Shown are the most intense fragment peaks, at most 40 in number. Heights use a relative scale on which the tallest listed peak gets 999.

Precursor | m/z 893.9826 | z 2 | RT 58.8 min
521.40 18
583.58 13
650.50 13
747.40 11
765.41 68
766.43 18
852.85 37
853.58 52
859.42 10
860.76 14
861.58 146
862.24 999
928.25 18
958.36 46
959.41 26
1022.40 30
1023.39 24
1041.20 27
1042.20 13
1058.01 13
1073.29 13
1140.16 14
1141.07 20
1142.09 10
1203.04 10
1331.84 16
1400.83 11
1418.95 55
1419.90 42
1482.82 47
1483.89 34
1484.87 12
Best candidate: [iTRAQ8plex]-SEEDYLVM[Oxidation]IIVR
Probability correct: 0.90
Other contenders: n/a
Mods: an iTRAQ 8-plex tag on the N-terminus and oxidation on M8
Molecular formula: C72[13C]7H131N18[15N]O25S
Calculated mass: 1785.9489 Da
Share of listed intensity explained: 6%
Bonds covered: 1 of 11
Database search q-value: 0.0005
Ions assigned: 765.41 b4 | 766.43 b4 isotope | 1022.40 y8

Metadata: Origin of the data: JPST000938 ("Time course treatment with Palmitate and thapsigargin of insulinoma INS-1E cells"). Derived from Rattus rattus. Experimental condition: material: INS-1E insulinoma cells; strain: INS-1E. The enzyme used for digestion was trypsin. Run on LTQ Orbitrap Velos, fragmented with CID. Expect fragment mass errors of up to 0.5 m/z.